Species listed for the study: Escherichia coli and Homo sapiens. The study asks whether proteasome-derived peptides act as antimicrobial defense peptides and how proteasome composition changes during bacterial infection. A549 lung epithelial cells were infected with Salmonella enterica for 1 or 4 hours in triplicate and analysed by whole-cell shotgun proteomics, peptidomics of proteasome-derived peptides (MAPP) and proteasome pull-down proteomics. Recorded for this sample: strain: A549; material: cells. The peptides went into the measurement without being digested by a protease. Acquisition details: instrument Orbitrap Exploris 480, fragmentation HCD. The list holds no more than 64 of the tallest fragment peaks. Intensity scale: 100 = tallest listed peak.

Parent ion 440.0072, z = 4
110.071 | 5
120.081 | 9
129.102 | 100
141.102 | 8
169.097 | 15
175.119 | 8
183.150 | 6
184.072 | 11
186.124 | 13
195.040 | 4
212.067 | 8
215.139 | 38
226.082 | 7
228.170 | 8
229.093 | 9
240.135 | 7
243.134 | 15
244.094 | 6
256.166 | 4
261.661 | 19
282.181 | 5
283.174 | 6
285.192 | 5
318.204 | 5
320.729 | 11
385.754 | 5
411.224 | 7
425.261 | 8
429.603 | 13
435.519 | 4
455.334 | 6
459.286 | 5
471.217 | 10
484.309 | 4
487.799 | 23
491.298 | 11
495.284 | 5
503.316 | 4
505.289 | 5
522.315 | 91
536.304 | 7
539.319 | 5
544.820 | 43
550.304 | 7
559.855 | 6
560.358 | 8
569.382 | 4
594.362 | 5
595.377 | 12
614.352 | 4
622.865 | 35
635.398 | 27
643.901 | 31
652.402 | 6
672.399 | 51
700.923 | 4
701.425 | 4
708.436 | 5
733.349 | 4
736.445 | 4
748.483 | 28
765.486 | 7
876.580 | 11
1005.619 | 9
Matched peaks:
- 110.071: immonium H
- 141.102: internal PA-CO
- 169.097: internal PA
- 175.119: y1
- 215.139: a2
- 226.082: internal EN-H2O
- 229.093: internal NN
- 243.134: b2
- 244.094: internal EN
- 261.661: y4++
- 282.181: internal PAL
- 318.204: y5++
- 411.224: internal PALE
- 425.261: y3
- 429.603: y11+++
- 471.217: b4
- 484.309: internal LEKL
- 503.316: y8++
- 505.289: y4-NH3
- 522.315: y4
- 539.319: internal PALEK
- 559.855: y9++
- 560.358: y9++ isotope
- 595.377: y10++
- 635.398: y5
- 643.901: y11++
- 652.402: internal PALEKL
- 700.923: y12++
- 701.425: y12++ isotope
- 748.483: y6
- 876.580: y7
- 1005.619: y8
Ranking:
#1 LENNPALEKLLPHIR, probability 99%
Precursor error: +0.1 ppm
Share of listed intensity explained: 50%
Backbone bonds with an ion: 12 of 14
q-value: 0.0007
Species: Homo sapiens
Observed mass: 1756.000 Da